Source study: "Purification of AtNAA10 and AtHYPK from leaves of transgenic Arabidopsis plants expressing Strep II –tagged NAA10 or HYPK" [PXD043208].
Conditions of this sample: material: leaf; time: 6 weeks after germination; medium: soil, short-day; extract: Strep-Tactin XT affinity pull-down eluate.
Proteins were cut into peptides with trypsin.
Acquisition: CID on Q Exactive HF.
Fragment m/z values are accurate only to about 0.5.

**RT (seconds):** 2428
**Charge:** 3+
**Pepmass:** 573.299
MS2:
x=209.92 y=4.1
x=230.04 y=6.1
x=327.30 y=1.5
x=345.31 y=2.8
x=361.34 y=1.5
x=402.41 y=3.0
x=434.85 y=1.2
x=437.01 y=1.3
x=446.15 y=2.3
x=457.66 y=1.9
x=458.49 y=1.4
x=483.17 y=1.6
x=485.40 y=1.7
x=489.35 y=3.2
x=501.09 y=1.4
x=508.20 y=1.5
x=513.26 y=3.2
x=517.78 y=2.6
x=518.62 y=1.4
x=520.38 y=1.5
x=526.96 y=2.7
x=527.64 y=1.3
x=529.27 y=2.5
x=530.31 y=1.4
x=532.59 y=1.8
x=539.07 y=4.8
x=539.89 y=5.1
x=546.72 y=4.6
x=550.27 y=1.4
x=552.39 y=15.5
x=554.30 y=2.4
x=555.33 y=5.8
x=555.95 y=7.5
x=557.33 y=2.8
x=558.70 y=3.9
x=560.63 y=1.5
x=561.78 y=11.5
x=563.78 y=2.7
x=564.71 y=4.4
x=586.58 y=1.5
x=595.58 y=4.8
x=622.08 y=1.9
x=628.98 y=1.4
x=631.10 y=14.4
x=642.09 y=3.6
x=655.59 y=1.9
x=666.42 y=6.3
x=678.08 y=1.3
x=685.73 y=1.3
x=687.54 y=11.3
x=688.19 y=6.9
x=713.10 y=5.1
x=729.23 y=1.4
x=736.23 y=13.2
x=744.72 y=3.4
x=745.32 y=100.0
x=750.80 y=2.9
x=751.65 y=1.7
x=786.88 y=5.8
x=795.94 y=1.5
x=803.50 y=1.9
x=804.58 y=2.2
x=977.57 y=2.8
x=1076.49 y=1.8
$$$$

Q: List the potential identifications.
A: TKDIALVSSHSAVM[+15.9949]DK
Conf.: firm
Other contenders: -

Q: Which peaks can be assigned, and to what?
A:
b2 230.04
y9++ 489.35
b10++ 526.96
b5 529.27
b11-NH3++ or b11-H2O++ 561.78
y12++ 631.10
y6 666.42
y13++ 687.54
y14-H2O++ or y14-NH3++ 736.23
y14++ 745.32

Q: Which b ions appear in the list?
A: b2, b5 and b10.

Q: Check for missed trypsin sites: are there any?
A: Total missed: 1 (after K2).

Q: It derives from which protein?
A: Flocculation protein (DUF1296) (At3g07660, Q0WUY5), residues 136 to 151; the same sequence is also encoded elsewhere (other genes: 3).

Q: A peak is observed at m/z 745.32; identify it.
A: The signal at m/z 745.32 is annotated y14++: the last 14 residues (DIALVSSHSAVMDK), charge 2+.